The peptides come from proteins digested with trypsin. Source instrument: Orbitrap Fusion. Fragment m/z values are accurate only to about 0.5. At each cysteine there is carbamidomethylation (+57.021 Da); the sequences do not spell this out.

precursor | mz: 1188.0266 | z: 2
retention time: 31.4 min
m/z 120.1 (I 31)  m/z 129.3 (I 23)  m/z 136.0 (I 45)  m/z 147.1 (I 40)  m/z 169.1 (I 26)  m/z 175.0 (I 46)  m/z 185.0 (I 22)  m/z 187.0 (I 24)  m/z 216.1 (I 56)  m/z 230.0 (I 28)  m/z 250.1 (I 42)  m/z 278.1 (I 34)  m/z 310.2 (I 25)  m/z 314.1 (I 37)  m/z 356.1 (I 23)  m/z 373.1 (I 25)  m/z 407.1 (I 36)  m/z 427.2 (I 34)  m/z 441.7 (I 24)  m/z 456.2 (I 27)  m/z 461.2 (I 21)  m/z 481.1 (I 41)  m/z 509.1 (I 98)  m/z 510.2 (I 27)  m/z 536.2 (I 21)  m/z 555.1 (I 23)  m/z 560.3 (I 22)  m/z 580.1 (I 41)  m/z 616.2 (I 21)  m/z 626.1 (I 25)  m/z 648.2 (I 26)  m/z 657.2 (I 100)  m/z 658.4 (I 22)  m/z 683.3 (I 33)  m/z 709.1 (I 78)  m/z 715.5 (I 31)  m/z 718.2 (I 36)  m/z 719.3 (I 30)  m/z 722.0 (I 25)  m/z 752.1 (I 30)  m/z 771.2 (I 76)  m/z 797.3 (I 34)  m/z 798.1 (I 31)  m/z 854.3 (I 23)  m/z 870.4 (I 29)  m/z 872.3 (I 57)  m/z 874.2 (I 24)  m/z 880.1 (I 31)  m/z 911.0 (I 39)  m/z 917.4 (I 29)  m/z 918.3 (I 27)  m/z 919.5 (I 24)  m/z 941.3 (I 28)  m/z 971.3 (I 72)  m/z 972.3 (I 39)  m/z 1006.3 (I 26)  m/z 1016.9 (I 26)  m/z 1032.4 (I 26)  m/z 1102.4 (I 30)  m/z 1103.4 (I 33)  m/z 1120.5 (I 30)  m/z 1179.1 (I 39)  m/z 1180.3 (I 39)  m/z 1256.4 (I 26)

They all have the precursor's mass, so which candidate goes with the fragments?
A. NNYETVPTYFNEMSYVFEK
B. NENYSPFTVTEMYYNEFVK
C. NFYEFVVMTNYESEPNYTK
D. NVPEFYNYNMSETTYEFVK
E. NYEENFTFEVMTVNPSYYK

E. Per candidate, the matched b and y ions number 3 for A, 1 for B, 2 for C, 3 for D and 12 for E.

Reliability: 99%
Assignments: 657.2 y5; 771.2 y6; 971.3 y8; 136.0 Imm-Y; 250.1 a2; 147.1 y1; 972.3 y8 M+1; 1179.1 prec-H2O 2+; 407.1 b3; 797.3 b6; 278.1 b2; 120.1 Imm-F; 1102.4 y9; 870.4 y7; 456.2 y3-NH3; 1256.4 b10-NH3; 310.2 y2; 854.3 y14-H2O 2+; 658.4 y5 M+1; 560.3 y4; 536.2 b4